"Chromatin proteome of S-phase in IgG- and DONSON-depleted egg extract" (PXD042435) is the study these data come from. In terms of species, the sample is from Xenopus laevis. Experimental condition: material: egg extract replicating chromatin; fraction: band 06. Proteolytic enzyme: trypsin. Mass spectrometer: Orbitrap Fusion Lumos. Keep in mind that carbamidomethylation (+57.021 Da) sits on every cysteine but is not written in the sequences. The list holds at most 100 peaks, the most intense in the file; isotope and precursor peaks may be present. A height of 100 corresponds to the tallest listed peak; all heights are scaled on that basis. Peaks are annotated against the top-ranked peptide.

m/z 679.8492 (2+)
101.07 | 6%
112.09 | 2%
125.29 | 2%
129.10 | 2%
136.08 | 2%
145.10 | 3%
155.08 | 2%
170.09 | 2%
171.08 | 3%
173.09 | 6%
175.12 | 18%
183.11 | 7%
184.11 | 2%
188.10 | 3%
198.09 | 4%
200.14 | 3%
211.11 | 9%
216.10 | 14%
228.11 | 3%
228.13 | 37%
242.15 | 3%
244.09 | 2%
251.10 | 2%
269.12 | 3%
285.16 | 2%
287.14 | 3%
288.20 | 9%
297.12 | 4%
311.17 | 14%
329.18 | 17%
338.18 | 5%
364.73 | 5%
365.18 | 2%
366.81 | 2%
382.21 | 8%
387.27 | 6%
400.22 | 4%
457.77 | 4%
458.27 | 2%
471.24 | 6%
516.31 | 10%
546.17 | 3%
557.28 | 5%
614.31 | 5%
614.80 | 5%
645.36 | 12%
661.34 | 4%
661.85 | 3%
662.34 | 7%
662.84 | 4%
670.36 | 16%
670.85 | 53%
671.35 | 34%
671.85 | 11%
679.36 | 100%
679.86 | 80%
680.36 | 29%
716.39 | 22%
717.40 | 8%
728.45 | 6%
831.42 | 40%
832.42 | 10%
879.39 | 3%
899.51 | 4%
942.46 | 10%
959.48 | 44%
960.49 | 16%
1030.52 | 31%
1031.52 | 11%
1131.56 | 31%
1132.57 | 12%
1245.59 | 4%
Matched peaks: 175.12 -> y1; 288.20 -> y2; 387.27 -> y3; 516.31 -> y4; 645.36 -> y5; 716.39 -> y6; 831.42 -> y7; 959.48 -> y8; 1030.52 -> y9; 1131.56 -> y10; 228.13 -> b2; 329.18 -> b3; 400.22 -> b4; 942.46 -> y8-NH3; 471.24 -> y8-H2O++; 557.28 -> y10-H2O++; 211.11 -> b2-NH3; 311.17 -> b3-H2O; 382.21 -> b4-H2O; 200.14 -> a2; 145.10 -> int(TA-CO); 155.08 -> int(TA-H2O); 173.09 -> int(TA); 188.10 -> int(NT-CO); 198.09 -> int(NT-H2O); 216.10 -> int(NT); 244.09 -> int(QD); 269.12 -> int(NTA-H2O); 287.14 -> int(NTA); 101.07 -> imm. Q; 112.09 -> imm. R-NH3; 717.40 -> y6 13C; 832.42 -> y7 13C; 960.49 -> y8 13C; 1031.52 -> y9 13C; 1132.57 -> y10 13C
Candidate: LNTAQDAEEVIR
Est. probability: 99%
Could also be: none
Calculated monoisotopic mass: 1357.6838 Da; Bonds covered: 10 of 11; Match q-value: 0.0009; Residues whose order the peaks leave open: L1-N2